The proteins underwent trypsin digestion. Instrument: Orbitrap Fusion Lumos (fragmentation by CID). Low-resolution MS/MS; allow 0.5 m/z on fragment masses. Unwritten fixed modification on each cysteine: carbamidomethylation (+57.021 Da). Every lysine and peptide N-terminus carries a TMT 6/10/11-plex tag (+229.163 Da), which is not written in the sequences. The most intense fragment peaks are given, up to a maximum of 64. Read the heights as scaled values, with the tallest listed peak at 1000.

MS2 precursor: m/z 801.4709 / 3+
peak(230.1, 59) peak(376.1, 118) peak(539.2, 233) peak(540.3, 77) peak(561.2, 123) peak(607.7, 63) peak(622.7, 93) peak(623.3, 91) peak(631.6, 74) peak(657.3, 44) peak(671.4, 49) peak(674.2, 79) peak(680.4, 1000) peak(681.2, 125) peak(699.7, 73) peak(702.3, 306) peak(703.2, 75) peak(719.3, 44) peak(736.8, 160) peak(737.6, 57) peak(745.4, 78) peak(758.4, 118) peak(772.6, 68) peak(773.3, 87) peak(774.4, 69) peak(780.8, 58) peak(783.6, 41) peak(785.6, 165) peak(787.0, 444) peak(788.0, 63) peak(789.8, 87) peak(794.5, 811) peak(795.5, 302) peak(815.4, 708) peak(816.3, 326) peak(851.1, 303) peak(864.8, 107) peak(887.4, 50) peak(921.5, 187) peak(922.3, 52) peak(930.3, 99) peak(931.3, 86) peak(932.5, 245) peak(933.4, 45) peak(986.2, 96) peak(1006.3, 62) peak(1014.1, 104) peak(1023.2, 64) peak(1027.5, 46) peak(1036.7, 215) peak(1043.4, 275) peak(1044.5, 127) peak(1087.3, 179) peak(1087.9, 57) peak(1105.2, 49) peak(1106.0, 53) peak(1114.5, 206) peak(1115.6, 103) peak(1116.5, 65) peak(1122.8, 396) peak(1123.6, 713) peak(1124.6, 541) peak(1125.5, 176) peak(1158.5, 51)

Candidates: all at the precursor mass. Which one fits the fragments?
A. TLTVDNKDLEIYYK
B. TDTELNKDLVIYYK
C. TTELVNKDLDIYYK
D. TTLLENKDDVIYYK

Option C. The number of matched b and y ions is 9 for A, 12 for B, 23 for C and 12 for D.

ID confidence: almost certain
Marked peaks: 376.1 y1, 539.2 y2, 702.3 y3, 815.4 y4, 930.3 y5, 1043.4 y6, 1158.5 y7, 758.4 y8^2+, 864.8 y10^2+, 921.5 y11^2+, 986.2 y12^2+, 1036.7 y13^2+, 561.2 b3, 674.2 b4, 773.3 b5, 887.4 b6, 622.7 b7^2+, 680.4 b8^2+, 736.8 b9^2+, 794.5 b10^2+, 851.1 b11^2+, 932.5 b12^2+, 1014.1 b13^2+, 1027.5 y13-H2O^2+, 671.4 b8-H2O^2+, 785.6 b10-H2O^2+, 540.3 y2 M+1, 703.2 y3 M+1, 816.3 y4 M+1, 1044.5 y6 M+1